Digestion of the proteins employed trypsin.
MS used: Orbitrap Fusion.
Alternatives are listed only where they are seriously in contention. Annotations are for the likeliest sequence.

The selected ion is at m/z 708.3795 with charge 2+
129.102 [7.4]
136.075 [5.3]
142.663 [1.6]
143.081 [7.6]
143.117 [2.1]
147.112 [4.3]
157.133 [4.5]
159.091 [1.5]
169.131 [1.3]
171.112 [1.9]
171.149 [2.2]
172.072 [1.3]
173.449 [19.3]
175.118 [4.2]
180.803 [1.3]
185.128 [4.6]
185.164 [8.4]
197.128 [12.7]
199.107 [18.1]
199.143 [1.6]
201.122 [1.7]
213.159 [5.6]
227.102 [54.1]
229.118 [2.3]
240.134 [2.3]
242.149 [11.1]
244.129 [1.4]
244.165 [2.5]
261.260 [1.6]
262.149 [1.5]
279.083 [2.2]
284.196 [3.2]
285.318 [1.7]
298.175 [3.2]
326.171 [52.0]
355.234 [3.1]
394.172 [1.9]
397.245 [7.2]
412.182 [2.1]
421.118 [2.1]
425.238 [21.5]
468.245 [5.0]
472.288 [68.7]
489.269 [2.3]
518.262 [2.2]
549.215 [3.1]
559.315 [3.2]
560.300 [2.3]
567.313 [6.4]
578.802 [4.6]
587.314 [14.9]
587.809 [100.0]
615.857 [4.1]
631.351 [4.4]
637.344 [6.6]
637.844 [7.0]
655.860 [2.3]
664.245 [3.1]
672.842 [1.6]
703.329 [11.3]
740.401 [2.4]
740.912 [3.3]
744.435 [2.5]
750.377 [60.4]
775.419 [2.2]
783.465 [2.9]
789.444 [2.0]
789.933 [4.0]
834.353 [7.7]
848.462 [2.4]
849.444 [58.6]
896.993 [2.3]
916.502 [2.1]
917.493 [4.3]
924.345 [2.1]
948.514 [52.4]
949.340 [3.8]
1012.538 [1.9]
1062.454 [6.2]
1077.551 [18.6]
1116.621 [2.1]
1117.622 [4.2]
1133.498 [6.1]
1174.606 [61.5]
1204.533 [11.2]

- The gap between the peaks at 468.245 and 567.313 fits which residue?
  The interval measures 99.068 and matches valine (V), residue mass 99.068.

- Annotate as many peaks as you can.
    175.12 y_1
  262.15 y_2
  472.29 y_4
  587.31 y_5
  750.38 y_6
  849.44 y_7
  948.51 y_8
  1077.55 y_9
  1174.61 y_10
  587.81 y_10^2
  637.34 y_11^2
  143.08 b_2
  242.15 b_3
  468.25 b_5
  567.31 b_6
  578.80 y_10-H2O^2
  143.12 int. AV-CO
  171.11 int. AV
  171.15 int. VV-CO
  197.13 int. VP
  199.11 int. PE-CO
  199.14 int. VV
  201.12 int. IS
  227.10 int. PE
  229.12 int. EV
  298.18 int. PIS
  326.17 int. VPE
  425.24 int. VPEV
  703.33 int. PEVVYD
  136.08 Imm-Y
  637.84 y_11^2 M+1

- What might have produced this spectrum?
  AAVPEVVYDPISR - 0.99

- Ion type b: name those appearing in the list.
  b2, b3, b5 and b6.

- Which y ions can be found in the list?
  y1, y2, y4, y5, y6, y7, y8, y9, y10 and y11.

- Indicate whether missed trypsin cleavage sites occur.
  Zero missed sites.

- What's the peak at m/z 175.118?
  The signal at m/z 175.118 is annotated y_1: the last residue (R), charge 1+.